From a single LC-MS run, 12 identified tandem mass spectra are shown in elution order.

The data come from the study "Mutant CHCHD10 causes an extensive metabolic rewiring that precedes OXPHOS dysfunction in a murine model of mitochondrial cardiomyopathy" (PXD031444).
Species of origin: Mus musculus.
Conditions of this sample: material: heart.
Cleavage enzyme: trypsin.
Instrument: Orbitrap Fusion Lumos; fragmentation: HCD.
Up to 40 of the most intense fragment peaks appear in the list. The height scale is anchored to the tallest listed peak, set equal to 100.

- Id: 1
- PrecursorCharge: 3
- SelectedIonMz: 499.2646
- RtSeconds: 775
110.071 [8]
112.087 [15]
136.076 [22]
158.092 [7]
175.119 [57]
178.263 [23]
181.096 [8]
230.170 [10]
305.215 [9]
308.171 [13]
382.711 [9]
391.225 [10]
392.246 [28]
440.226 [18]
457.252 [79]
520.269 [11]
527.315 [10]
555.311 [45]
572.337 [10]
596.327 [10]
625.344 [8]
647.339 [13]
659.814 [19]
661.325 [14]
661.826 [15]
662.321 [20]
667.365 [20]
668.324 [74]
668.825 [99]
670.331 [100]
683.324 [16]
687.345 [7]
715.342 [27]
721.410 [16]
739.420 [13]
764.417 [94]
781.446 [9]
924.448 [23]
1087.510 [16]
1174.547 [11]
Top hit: (+304.21)-SYC(+57.02)PARPGQR
Conf.: 99%
Interpreted peaks: 112.087: immonium R-NH3, 136.076: immonium Y, 158.092: y1-NH3, 175.119: y1, 305.215: tag ion, 382.711: y7-NH3(2+), 391.225: y7(2+), 392.246: b1, 440.226: y4-NH3, 457.252: y4, 520.269: b6(2+), 527.315: a2, 555.311: b2, 596.327: y5-NH3, 667.365: y6-NH3, 687.345: a3, 715.342: b3, 764.417: y7-NH3, 781.446: y7, 924.448: y8-NH3, 1087.510: y9-NH3

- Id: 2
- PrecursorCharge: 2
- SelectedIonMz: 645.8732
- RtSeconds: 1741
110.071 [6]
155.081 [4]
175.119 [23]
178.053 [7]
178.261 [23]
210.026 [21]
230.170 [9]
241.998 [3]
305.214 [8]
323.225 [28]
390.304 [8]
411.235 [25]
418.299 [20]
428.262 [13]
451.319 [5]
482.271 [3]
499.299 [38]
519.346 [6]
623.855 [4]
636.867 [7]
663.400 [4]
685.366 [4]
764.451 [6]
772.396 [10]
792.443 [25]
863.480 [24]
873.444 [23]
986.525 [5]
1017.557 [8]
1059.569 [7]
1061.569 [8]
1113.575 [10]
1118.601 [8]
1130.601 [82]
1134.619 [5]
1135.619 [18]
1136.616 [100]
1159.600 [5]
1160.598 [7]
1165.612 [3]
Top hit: (+304.21)-LTSGEAPGVR
Conf.: 99%
Interpreted peaks: 175.119: y1, 305.214: tag ion, 390.304: a1, 411.235: y4-NH3, 418.299: b1, 428.262: y4, 482.271: y5-NH3, 499.299: y5, 519.346: b2, 636.867: parent-H2O(2+), 663.400: b4, 685.366: y7, 764.451: a5, 772.396: y8, 792.443: b5, 863.480: b6, 873.444: y9, 1017.557: b8

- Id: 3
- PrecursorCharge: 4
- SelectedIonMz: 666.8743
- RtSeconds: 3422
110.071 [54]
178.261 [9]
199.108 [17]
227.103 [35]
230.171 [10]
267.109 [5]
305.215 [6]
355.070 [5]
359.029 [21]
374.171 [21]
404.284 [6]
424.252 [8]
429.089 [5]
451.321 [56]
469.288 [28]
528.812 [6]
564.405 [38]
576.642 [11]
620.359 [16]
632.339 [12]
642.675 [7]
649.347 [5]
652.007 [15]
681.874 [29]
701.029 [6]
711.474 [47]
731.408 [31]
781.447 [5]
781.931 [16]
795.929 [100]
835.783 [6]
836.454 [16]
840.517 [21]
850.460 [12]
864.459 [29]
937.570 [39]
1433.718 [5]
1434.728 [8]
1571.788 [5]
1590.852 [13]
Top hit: (+304.21)-VSEARPSTMVVEHPEFLK(+304.21)
Conf.: 99%
Interpreted peaks: 110.071: immonium H, 199.108: PE-CO internal, 227.103: PE internal, 267.109: EH internal, 305.215: tag ion, 374.171: PEF internal, 404.284: b1, 424.252: b5(2+), 451.321: y1, 469.288: y5(2+), 528.812: y6-H2O(2+), 564.405: y2, 576.642: b13(3+), 620.359: b3, 632.339: b9(2+), 652.007: b15(3+), 681.874: b10(2+), 701.029: b16(3+), 711.474: y3, 731.408: b11(2+), 795.929: b12(2+), 840.517: y4, 864.459: b13(2+), 937.570: y5, 1590.852: b12

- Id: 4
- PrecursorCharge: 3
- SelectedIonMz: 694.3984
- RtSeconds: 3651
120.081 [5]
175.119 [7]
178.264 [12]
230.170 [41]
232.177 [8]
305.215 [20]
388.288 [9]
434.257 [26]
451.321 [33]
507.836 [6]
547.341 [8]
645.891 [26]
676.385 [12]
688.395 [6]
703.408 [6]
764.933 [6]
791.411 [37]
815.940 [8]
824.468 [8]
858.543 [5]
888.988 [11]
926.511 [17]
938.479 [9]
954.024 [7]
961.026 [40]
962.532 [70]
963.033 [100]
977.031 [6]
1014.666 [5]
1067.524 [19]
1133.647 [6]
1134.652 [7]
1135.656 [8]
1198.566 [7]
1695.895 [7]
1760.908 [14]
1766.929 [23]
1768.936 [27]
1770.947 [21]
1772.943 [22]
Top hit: (+304.21)-ELEDFEMK(+304.21)K(+304.21)
Conf.: 99%
Interpreted peaks: 120.081: immonium F, 305.215: tag ion, 434.257: b1, 451.321: y1, 507.836: y3(2+), 547.341: b2, 645.891: y5(2+), 676.385: b3, 688.395: parent-H2O(3+), 703.408: y6(2+), 791.411: b4, 815.940: b8(2+), 824.468: y8(2+), 938.479: b5, 1014.666: y3, 1067.524: b6, 1198.566: b7

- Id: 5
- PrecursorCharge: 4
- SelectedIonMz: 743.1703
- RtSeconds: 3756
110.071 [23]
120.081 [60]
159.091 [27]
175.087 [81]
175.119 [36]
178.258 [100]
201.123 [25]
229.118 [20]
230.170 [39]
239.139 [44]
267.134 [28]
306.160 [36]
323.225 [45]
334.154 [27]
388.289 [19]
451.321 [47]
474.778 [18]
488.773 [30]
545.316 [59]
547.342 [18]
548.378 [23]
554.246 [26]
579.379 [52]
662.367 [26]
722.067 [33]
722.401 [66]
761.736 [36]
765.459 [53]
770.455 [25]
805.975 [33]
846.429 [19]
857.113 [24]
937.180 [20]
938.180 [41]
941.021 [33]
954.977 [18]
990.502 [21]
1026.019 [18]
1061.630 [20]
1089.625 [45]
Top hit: (+304.21)-SRDEALLPNDDELK(+304.21)WGAK(+304.21)
Conf.: 90%
Interpreted peaks: 159.091: immonium W, 451.321: y1, 488.773: b6(2+), 545.316: b7(2+), 579.379: y3, 765.459: y4, 846.429: b5-NH3, 941.021: y11(2+), 1061.630: a7, 1089.625: b7

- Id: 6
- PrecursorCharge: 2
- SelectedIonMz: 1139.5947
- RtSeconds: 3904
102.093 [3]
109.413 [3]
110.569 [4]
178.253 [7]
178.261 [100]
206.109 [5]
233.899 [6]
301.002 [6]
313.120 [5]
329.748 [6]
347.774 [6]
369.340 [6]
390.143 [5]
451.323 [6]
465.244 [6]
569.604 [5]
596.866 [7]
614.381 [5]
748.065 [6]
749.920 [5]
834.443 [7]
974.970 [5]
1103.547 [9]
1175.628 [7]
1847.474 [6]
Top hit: (+304.21)-C(+57.02)QLQLLDSGESEYK(+304.21)
Conf.: 90%
Interpreted peaks: 451.323: y1, 465.244: b1, 614.381: y2, 834.443: b4, 1103.547: y7, 1175.628: b7

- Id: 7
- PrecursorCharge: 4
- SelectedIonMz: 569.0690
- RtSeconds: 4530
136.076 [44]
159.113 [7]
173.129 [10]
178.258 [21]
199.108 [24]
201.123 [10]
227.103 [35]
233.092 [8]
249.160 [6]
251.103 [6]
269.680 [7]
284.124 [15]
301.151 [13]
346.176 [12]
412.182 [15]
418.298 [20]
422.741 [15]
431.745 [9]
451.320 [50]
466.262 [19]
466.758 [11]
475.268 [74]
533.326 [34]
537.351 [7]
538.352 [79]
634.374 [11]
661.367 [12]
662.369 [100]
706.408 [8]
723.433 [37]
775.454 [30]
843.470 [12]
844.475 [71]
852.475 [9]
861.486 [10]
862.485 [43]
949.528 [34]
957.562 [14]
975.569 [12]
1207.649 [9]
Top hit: (+304.21)-IDELSLYSVPEGQSK(+304.21)
Conf.: 99%
Interpreted peaks: 136.076: immonium Y, 173.129: LS-CO internal, 199.108: PE-CO internal, 201.123: LS internal, 227.103: PE internal, 233.092: YS-H2O internal, 251.103: YS internal, 269.680: y2(2+), 284.124: PEG internal, 412.182: PEGQ internal, 418.298: b1, 451.320: y1, 466.262: y6-H2O(2+), 466.758: y6-NH3(2+), 475.268: y6(2+), 533.326: b2, 538.352: y2, 634.374: a3, 662.369: b3, 706.408: y4-NH3, 723.433: y4, 775.454: b4, 844.475: b5-H2O, 852.475: y5, 862.485: b5, 949.528: y6, 957.562: b6-H2O, 975.569: b6, 1207.649: b8-H2O

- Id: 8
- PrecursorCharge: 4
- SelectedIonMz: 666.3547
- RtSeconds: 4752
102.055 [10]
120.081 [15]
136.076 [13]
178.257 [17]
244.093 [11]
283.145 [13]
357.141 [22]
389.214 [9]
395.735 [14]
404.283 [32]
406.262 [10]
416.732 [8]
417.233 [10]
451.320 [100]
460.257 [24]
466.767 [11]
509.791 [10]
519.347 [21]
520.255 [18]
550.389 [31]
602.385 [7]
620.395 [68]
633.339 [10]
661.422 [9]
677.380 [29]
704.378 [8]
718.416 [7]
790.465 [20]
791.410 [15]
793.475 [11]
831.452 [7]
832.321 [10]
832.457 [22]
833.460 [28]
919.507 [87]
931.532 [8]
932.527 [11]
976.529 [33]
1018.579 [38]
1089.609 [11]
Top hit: (+304.21)-TLTPSGDLQETFSGMDQVK(+304.21)
Conf.: 90%
Interpreted peaks: 102.055: immonium E, 120.081: immonium F, 357.141: PSGD internal, 406.262: b1, 451.320: y1, 519.347: b2, 550.389: y2, 602.385: b3-H2O, 620.395: b3, 661.422: y3-NH3, 793.475: y4, 976.529: b7, 1089.609: b8

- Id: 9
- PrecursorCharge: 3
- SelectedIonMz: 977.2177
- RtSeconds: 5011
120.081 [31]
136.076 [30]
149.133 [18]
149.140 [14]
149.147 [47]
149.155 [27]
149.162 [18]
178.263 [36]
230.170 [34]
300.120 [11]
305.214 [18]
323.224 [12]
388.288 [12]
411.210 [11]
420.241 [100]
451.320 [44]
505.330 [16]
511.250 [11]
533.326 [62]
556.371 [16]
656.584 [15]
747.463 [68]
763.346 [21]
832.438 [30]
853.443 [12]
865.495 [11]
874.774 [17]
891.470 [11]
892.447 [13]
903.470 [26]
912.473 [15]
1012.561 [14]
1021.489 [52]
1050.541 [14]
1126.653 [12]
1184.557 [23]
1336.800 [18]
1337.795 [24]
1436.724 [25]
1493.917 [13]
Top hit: (+304.21)-DIPSDAFTGLDPLGDK(+304.21)EVK(+304.21)
Conf.: 90%
Interpreted peaks: 120.081: immonium F, 300.120: PSD internal, 305.214: tag ion, 420.241: b1, 451.320: y1, 505.330: a2, 533.326: b2, 556.371: y4(2+), 747.463: y8(2+), 832.438: b5, 903.470: b6, 1050.541: b7, 1436.724: b11, 1493.917: y8

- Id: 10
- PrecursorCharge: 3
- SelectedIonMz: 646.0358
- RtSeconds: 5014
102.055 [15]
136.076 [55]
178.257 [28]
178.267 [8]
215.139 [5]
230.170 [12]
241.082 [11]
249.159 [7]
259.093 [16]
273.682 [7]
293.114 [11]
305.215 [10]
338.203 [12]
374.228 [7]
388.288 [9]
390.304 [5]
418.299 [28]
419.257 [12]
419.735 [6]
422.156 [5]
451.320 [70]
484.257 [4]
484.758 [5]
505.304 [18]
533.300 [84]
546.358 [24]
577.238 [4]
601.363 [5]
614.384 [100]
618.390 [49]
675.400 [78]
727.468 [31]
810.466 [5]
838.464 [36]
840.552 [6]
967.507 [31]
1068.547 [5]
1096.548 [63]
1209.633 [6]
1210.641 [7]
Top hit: (+304.21)-IQEYEEILYK(+304.21)
Conf.: 99%
Interpreted peaks: 102.055: immonium E, 136.076: immonium Y, 241.082: EE-H2O internal, 259.093: EE internal, 293.114: EY internal, 305.215: tag ion, 390.304: a1, 418.299: b1, 422.156: EYE internal, 451.320: y1, 546.358: b2, 614.384: y2, 675.400: b3, 727.468: y3, 810.466: a4, 838.464: b4, 840.552: y4, 967.507: b5, 1068.547: a6, 1096.548: b6, 1209.633: b7, 1210.641: b7 M+1

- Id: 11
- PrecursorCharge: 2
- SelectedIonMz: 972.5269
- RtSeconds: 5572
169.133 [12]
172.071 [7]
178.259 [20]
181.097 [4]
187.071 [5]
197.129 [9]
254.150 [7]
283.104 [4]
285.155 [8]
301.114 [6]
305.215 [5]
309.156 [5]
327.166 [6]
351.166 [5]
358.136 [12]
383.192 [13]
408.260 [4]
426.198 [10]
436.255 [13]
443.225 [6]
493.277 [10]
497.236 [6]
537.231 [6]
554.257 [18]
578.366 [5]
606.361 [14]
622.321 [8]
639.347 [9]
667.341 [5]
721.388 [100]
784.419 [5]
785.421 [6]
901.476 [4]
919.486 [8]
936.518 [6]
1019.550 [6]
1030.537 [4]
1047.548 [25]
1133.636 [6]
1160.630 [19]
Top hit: (+304.21)-MGLDPTQLPVGENGIV
Conf.: 90%
Interpreted peaks: 169.133: PV-CO internal, 172.071: NG internal, 187.071: GE internal, 197.129: PV internal, 254.150: PVG internal, 283.104: GEN-H2O internal, 285.155: NGI internal, 301.114: GEN internal, 305.215: tag ion, 309.156: PTQ-H2O internal, 327.166: PTQ internal, 358.136: GENG internal, 383.192: GLDP internal, 408.260: a1, 436.255: b1, 493.277: b2, 497.236: PVGEN internal, 554.257: PVGENG internal, 578.366: a3, 606.361: b3, 721.388: b4, 784.419: y8, 901.476: b6-H2O, 919.486: b6, 1019.550: a7, 1047.548: b7, 1160.630: b8

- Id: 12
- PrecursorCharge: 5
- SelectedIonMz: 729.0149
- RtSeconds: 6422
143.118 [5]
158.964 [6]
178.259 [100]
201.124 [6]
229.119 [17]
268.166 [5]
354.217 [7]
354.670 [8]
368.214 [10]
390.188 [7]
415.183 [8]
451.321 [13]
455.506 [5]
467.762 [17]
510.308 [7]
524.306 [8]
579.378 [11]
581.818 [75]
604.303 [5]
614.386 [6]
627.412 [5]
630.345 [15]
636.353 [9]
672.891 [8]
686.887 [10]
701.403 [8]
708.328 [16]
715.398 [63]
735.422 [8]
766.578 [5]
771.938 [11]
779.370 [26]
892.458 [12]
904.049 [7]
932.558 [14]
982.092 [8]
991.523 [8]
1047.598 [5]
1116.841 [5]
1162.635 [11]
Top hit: (+304.21)-GGC(+57.02)EAIVDTGTSLLVGPVEEVK(+304.21)ELQK(+304.21)
Conf.: 90%
Interpreted peaks: 451.321: y1, 579.378: y2, 627.412: y5(2+), 708.328: b4, 779.370: b5, 892.458: b6, 904.049: y10(2+), 932.558: y11(2+), 982.092: y12(2+), 991.523: b7